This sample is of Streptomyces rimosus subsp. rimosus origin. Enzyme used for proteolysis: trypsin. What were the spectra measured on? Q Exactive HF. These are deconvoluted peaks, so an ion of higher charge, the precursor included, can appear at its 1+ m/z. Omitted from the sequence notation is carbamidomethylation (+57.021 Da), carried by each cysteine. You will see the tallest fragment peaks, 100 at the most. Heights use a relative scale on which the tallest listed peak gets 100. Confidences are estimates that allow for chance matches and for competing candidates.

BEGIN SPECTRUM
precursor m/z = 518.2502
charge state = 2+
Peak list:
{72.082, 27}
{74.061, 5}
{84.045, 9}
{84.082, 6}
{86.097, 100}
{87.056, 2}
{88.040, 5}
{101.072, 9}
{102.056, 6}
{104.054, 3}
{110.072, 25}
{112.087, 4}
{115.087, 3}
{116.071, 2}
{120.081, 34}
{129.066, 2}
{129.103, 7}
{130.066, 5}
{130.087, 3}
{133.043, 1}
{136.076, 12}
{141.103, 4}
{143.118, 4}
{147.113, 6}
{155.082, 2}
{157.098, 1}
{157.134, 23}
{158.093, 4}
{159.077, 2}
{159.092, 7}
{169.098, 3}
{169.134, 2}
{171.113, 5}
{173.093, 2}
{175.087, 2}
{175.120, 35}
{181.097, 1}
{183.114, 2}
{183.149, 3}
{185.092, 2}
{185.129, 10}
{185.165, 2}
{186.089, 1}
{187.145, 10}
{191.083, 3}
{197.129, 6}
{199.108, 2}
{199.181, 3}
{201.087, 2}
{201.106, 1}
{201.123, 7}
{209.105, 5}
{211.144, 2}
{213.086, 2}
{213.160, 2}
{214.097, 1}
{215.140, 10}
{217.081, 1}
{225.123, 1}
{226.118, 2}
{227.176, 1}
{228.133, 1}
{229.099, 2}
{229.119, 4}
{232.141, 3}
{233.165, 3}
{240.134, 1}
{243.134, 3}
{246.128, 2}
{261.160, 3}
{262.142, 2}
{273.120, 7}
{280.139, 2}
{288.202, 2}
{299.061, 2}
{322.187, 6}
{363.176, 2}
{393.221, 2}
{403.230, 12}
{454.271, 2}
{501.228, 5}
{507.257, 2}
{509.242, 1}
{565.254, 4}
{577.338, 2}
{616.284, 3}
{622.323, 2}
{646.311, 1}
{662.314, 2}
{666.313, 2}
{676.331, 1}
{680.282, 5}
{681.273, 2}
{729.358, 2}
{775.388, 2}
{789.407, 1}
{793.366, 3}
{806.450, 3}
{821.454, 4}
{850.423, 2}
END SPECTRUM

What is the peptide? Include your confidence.
ELLDWM[Oxidation]GR
Confidence: 95%
Alternatives: nothing close

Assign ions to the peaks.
[(175.12, "y1+ +R"), (232.14, "y2+ +G"), (565.25, "y4+ +WM[Oxidation]"), (680.28, "y5+ +D"), (793.37, "y6+ +L"), (243.13, "b2+ +EL"), (158.09, "y1-NH3+"), (616.28, "y5-CH4SO+"), (225.12, "b2-H2O+"), (102.06, "a1+"), (215.14, "a2+"), (509.24, "prec-H2O++"), (84.05, "imm E-H2O"), (86.10, "imm L/I"), (88.04, "imm D"), (104.05, "imm M"), (112.09, "imm R-NH3"), (159.09, "imm W")]

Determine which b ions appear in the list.
b2.

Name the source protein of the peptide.
ATP synthase subunit alpha (atpA, A0ABY3Z0A8), residues 471 to 478.

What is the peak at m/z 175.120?
m/z 175.120 represents y1+, namely the last residue (R), charge 1+.

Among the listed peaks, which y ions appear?
y1, y2, y4, y5 and y6.